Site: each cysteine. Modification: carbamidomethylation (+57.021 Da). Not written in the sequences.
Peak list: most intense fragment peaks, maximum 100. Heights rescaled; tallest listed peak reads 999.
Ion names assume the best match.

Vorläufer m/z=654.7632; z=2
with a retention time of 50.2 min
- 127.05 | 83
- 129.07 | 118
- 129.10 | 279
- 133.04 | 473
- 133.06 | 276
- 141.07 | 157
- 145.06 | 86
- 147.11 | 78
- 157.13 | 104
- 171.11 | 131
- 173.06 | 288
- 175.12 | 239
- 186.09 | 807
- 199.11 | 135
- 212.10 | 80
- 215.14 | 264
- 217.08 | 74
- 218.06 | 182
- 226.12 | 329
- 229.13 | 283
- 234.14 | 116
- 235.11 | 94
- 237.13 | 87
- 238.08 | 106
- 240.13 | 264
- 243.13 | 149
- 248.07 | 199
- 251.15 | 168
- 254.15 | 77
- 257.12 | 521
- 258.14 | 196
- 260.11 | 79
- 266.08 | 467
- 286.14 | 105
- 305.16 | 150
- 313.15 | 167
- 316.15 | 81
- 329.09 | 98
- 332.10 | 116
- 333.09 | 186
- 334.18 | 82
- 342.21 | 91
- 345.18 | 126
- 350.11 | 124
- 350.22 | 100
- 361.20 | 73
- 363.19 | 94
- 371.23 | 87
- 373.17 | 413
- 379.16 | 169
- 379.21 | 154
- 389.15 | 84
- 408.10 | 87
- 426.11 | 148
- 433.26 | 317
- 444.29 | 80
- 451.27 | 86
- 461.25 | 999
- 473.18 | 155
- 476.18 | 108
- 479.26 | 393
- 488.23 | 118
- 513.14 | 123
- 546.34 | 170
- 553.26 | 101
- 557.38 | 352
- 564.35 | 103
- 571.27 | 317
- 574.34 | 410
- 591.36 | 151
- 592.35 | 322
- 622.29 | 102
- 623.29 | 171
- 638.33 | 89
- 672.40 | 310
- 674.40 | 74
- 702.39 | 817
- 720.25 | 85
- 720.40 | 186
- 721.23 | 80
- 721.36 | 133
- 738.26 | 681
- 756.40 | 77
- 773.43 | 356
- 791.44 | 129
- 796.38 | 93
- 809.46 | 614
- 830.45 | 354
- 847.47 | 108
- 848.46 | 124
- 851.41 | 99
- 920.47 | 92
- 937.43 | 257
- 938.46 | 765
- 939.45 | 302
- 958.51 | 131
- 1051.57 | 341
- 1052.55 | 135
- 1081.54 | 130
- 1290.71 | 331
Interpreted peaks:
127.05: b2-H2O
133.04: imm C(cam)
145.06: b2
240.13: b3-H2O
248.07: y2-H2O
258.14: b3
266.08: y2
345.18: a4
373.17: b4
408.10: y3-H2O
426.11: y3
513.14: y4
553.26: b6-H2O
571.27: b6
720.25: y6-H2O
721.23: y6-NH3
738.26: y6
796.38: b8
What it could be:
1) SGLDPTPQSCCS | firm, 99%
Molecular formula: C50H81N15O22S2
Precursor error: -0.3 ppm
Explained intensity: 19%
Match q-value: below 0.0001
Observed mass: 1307.512 Da
Order not shown by the fragments: S1-G2, P5-T6, P7-Q8, C11-S12
Another precursor seems to contribute: GGAAISEVCVESK, 2+, precursor 653.82. Ions: y1 147.11, b3 186.09, y2 234.14, b4 257.12, y3 363.19, y5 622.29, y6 721.36, y8 937.43

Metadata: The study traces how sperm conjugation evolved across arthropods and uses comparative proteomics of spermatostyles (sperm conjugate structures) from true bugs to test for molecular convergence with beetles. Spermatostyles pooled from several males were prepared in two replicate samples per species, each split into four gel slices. Recorded for this sample: organism: Cuerna striata; material: spermatostyles (pooled from several males); extract: SDS-PAGE gel slice, in-gel tryptic digest; fraction: gel slice 3. Protein digestion was performed with trypsin. The instrument was Orbitrap Fusion Lumos.